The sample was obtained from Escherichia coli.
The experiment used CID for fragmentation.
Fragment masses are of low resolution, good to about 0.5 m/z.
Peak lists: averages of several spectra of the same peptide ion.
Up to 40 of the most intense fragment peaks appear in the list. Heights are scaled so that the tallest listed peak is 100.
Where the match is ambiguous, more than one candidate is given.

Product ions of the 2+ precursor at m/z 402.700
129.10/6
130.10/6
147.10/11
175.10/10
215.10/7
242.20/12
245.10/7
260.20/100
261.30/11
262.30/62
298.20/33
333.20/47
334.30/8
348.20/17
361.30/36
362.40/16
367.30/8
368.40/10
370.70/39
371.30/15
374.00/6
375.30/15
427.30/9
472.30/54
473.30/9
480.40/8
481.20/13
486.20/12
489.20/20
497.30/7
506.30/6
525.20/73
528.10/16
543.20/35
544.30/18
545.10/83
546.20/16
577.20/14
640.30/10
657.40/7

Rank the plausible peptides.
M(ox)NAPDIK, near certain

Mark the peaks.
y1	147.10
y2	260.20
y3	375.30
y4	472.30
y5	543.20
y6	657.40
b2	262.30
b3	333.20
b5	545.10
y1-H2O	129.10
y2-H2O	242.20
b2-NH3	245.10
b5-NH3	528.10
b6-H2O or y6-NH3	640.30
y4 isotope	473.30
b5 isotope	546.20

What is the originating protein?
Probable L,D-transpeptidase YnhG (ynhG, P76193), residues 212 to 218.

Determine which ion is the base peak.
m/z 260.20, ion y2, the last 2 residues (IK), charge 1+.

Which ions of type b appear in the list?
b2, b3 and b5.

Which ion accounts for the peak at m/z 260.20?
The peak at m/z 260.20 is assigned to y2, which represents the last 2 residues (IK), charge 1+.